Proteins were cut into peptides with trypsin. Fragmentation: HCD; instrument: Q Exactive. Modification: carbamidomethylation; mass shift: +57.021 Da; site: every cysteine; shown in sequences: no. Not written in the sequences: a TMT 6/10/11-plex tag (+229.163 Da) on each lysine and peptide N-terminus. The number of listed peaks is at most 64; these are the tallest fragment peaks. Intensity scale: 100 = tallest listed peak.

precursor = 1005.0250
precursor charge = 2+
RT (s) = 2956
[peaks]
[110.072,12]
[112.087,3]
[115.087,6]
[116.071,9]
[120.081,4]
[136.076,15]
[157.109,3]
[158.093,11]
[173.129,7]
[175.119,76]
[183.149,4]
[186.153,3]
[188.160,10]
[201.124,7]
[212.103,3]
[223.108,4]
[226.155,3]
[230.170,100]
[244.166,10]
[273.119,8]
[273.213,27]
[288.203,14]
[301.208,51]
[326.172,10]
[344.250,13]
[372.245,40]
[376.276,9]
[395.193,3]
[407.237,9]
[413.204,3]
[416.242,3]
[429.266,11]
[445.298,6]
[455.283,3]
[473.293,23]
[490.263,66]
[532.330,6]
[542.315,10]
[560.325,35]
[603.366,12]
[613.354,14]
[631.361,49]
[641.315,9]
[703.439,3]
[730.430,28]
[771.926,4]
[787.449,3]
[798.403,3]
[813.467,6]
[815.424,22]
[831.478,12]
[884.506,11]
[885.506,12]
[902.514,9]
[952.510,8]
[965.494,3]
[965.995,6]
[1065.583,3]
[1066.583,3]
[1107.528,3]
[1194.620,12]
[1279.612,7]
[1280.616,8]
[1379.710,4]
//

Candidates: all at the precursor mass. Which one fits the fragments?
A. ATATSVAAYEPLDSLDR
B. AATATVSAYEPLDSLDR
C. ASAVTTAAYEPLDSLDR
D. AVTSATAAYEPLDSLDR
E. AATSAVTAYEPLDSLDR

(E)

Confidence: 0.99
Fragment ions: 175.12 (y1 +R) | 490.26 (y4 +SLD) | 815.42 (y7 +PLD) | 1107.53 (y9 +YE) | 1279.61 (y11 +TA) | 301.21 (b1 +A) | 372.25 (b2 +A) | 473.29 (b3 +T) | 560.33 (b4 +S) | 631.36 (b5 +A) | 730.43 (b6 +V) | 831.48 (b7 +T) | 902.51 (b8 +A) | 1065.58 (b9 +Y) | 1194.62 (b10 +E) | 157.11 (y1-H2O) | 158.09 (y1-NH3) | 273.12 (y2-NH3) | 798.40 (y7-NH3) | 455.28 (b3-H2O) | 542.32 (b4-H2O) | 613.35 (b5-H2O) | 813.47 (b7-H2O) | 884.51 (b8-H2O) | 273.21 (a1) | 344.25 (a2) | 445.30 (a3) | 532.33 (a4) | 603.37 (a5) | 173.13 (int. VT-CO) | 201.12 (int. VT) | 326.17 (int. PLD) | 413.20 (int. PLDS) | 641.32 (int. PLDSLD) | 112.09 (Imm-R-NH3) | 136.08 (Imm-Y) | 230.17 (tag ion) | 885.51 (b8-H2O iso1) | 1066.58 (b9 iso1) | 1280.62 (y11 iso1)